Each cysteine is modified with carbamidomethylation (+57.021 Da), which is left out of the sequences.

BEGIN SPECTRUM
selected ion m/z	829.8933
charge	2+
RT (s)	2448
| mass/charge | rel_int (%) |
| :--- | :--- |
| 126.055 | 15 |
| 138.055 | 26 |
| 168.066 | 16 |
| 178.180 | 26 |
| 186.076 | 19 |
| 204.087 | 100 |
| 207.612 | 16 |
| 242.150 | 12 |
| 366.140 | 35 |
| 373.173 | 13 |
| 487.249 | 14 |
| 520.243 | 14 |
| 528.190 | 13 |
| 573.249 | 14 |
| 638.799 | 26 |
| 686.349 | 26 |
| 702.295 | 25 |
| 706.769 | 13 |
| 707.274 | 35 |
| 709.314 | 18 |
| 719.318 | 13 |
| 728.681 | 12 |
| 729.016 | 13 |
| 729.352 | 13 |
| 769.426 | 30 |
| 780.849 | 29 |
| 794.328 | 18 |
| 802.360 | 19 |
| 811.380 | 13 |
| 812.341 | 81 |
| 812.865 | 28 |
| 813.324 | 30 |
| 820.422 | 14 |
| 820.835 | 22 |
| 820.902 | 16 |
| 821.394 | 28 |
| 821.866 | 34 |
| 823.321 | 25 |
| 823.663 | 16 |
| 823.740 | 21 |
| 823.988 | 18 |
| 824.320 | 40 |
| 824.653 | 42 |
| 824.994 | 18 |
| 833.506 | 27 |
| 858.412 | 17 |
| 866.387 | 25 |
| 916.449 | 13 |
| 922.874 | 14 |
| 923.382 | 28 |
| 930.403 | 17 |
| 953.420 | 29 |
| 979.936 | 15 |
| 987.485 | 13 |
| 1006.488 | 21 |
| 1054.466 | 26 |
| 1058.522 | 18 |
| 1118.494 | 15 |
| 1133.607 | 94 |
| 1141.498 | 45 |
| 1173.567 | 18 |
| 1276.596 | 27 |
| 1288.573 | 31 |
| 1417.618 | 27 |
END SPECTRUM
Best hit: LQDEDTVATLHECK (tentative, 60%); else another sequence or form (tentative, 40%)
Labelled peaks: 1417.618 -> y12+ | 702.295 -> b6+ | 1058.522 -> y9+ | 1173.567 -> y10+ | 709.314 -> y12++ | 858.412 -> y7+ | 573.249 -> y4+ | 242.150 -> b2+

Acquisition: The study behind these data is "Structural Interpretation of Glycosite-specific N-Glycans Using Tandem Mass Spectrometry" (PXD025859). Proteins reduced (DTT), alkylated (iodoacetamide), trypsin digested twice, desalted on C18/HLB; intact glycopeptides enriched by Oasis MAX and/or ZIC-HILIC in different orders; some treated with exoglycosidases; LC-MS/MS on Orbitrap Fusion Lumos with stepped collision energy. The sample: organism: Mus musculus; material: brain; treatment: hexosaminidase. Cleavage enzyme: trypsin. Tandem mass spectra were obtained on Orbitrap Fusion Lumos by means of HCD fragmentation.